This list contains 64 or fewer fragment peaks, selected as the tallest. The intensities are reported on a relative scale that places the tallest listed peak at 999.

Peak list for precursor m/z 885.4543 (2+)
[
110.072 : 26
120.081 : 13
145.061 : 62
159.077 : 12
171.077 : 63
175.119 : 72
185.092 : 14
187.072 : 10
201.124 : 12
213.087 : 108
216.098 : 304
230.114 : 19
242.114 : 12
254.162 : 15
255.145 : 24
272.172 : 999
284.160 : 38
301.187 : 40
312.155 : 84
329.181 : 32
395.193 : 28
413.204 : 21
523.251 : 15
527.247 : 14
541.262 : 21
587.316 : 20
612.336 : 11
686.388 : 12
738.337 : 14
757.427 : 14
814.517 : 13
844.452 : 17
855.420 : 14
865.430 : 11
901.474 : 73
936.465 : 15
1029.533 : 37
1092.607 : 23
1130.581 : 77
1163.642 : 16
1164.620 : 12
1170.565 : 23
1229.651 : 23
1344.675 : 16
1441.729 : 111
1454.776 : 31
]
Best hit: SGALPDVTQGSAVLSDPR
Confidence: 99%
PTMs: none
Molecular formula: C74H124N22O28
Calculated monoisotopic mass: 1768.8955 Da
Error: -0.8 ppm
Bonds covered: 14 of 17
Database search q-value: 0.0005
Neutral mass: 1768.894 Da
Residues the ladder does not order: S1-G2, L14-D16
Peak annotations:
175.119 → y1 +R
272.172 → y2 +P
587.316 → y5 +LSD
686.388 → y6 +V
757.427 → y7 +A
844.452 → y8 +S
901.474 → y9 +G
1029.533 → y10 +Q
1130.581 → y11 +T
1229.651 → y12 +V
1344.675 → y13 +D
1441.729 → y14 +P
145.061 → b2 +SG
216.098 → b3 +A
329.181 → b4 +L
541.262 → b6 +PD
254.162 → y2-H2O
255.145 → y2-NH3
523.251 → b6-H2O
301.187 → a4
159.077 → int(SA)
185.092 → int(PD-CO)
201.124 → int(VT)
213.087 → int(PD)
230.114 → int(TQ)
312.155 → int(PDV)
413.204 → int(PDVT)

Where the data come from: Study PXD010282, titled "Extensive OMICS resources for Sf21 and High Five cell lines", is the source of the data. Organisms in this study: Spodoptera frugiperda and Trichoplusia ni. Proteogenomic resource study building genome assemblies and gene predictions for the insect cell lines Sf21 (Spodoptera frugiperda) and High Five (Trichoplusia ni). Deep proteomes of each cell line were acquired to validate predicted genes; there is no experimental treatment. Sample details: strain: Sf21; material: cells; extract: tryptic peptides, high pH reversed-phase prefractionated; method: MaxQuant Andromeda peak list, HCD FTMS. Peptides were generated by digestion with trypsin. The peak lists were processed by MaxQuant, which moves fragments of known charge to their 1+ m/z.